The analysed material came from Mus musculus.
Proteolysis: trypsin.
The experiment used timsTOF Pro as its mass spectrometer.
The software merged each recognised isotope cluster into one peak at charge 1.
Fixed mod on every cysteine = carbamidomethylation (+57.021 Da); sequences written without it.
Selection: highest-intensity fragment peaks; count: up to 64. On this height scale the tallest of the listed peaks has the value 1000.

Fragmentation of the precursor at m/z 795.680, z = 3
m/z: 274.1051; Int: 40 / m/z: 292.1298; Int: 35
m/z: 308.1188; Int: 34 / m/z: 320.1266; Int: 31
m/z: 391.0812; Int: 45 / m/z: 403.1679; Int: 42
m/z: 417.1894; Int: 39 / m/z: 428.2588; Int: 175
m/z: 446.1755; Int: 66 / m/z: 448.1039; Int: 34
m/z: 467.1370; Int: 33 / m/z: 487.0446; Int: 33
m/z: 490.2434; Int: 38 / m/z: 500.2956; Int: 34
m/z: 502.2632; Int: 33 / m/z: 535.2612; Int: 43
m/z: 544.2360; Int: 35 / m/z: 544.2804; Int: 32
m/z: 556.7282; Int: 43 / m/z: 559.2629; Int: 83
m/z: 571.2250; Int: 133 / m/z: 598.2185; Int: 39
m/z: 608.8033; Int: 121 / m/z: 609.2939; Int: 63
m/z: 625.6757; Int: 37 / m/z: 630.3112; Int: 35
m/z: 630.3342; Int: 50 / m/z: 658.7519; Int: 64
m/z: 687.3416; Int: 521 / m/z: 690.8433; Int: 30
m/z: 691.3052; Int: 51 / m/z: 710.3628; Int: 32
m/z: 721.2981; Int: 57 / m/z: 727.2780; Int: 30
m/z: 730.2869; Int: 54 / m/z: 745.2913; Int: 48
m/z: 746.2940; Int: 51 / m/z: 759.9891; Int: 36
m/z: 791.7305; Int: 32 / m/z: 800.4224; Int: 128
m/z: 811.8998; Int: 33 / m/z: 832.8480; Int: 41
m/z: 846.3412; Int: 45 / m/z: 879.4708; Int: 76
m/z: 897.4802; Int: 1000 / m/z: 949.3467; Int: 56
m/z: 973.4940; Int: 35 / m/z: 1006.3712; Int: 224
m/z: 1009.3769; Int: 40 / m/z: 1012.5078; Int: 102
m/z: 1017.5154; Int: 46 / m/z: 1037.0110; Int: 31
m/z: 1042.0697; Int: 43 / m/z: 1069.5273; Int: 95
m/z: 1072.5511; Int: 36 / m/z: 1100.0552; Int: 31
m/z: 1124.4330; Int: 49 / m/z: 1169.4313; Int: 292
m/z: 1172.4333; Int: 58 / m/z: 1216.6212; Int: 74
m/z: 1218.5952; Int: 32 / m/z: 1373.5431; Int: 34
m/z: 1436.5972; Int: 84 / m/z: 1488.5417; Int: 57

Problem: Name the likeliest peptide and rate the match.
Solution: RCELCDDGYFGDPLGSN(+0.98)GPVR
Estimated confidence: near certain, 98%
Alternative assignments: n/a

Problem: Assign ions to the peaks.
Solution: 428.2588 = y4; 630.3112 = y6; 687.3416 = y7; 800.4224 = y8; 897.4802 = y9; 1012.5078 = y10; 1069.5273 = y11; 535.2612 = y11++; 608.8033 = y12++; 446.1755 = b3; 559.2629 = b4; 949.3467 = b7; 1006.3712 = b8; 1169.4313 = b9; 658.7519 = b10++; 1373.5431 = b11; 1488.5417 = b12; 879.4708 = y9-H2O

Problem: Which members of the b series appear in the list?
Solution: b3, b4, b7, b8, b9, b10, b11 and b12.

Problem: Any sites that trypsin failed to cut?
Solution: 1, on the C-terminal side of R1.

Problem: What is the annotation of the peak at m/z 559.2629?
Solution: The identity of the m/z 559.2629 peak is b4: the first 4 residues (RCEL), charge 1+.